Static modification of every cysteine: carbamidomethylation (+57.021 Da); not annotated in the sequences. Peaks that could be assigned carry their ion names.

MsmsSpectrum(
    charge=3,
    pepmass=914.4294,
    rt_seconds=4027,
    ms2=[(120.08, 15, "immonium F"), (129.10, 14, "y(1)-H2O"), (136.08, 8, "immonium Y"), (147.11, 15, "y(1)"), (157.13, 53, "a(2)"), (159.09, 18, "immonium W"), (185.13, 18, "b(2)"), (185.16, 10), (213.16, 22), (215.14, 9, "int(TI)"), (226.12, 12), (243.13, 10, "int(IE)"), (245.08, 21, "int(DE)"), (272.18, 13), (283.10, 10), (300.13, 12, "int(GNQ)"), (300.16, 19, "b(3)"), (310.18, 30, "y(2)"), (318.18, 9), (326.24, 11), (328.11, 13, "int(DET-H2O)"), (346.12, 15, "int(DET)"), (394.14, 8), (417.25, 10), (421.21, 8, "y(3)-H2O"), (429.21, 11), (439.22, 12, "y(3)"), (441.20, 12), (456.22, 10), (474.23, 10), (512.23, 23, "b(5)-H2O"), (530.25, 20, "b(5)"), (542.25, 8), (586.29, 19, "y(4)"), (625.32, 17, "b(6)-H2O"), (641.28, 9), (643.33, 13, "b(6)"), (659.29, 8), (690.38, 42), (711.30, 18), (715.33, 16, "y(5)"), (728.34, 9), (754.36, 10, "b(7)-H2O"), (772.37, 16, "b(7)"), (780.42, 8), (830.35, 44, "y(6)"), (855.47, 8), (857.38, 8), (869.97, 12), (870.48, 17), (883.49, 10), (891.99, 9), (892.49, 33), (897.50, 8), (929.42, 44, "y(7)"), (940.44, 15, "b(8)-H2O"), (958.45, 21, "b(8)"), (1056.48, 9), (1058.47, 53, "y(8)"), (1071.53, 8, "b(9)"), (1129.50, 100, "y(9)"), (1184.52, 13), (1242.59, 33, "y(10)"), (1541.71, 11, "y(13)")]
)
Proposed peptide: AIDETIEWIEGNQLAEVDEFEYK
Estimated confidence: almost certain, 99%
PTMs: none
Precursor mass error: -3.4 ppm
Matched intensity: 67%
Measured neutral mass: 2740.266 Da
Residues the ladder does not order: A1-I2, E4-T5, G11-Q13

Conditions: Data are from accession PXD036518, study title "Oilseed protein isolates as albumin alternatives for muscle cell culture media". Sample conditions: organism: Brassica napus; material: rapeseed protein isolate; extract: alkaline extraction, acid precipitation, soluble at pH 7.2, ultrafiltration 3 kDa. Digestion protease: trypsin. Acquired on Orbitrap Exploris 480 with HCD.